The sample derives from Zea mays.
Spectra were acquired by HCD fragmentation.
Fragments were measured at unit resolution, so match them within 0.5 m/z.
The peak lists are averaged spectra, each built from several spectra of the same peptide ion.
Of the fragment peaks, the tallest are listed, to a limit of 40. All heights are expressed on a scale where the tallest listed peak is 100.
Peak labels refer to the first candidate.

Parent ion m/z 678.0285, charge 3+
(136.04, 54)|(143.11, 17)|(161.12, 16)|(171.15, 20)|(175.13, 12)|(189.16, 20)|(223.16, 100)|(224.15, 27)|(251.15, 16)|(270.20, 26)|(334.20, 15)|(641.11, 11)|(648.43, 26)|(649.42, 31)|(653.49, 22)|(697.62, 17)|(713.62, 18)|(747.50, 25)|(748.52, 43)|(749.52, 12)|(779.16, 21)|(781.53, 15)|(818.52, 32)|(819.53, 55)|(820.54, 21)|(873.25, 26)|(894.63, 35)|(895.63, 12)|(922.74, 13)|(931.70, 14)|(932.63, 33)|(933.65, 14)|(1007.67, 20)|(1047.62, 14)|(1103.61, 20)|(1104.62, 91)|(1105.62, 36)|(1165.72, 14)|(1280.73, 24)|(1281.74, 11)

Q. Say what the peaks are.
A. 653.49: y5 | 781.53: y6 | 894.63: y7 | 1007.67: y8 | 1165.72: y10 | 1280.73: y11 | 641.11: y11++ | 697.62: y12++ | 779.16: y13++ | 873.25: y15++ | 922.74: y16++ | 649.42: y17+++ | 189.16: b2 | 171.15: b2-H2O | 270.20: b3-H2O | 161.12: a2 | 136.04: immonium Y | 895.63: y7 M+1 | 1281.74: y11 M+1

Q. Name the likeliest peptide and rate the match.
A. STVSTYLDSAILQHQLQK - very high

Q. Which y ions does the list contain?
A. y5, y6, y7, y8, y10, y11, y12, y13, y15, y16 and y17.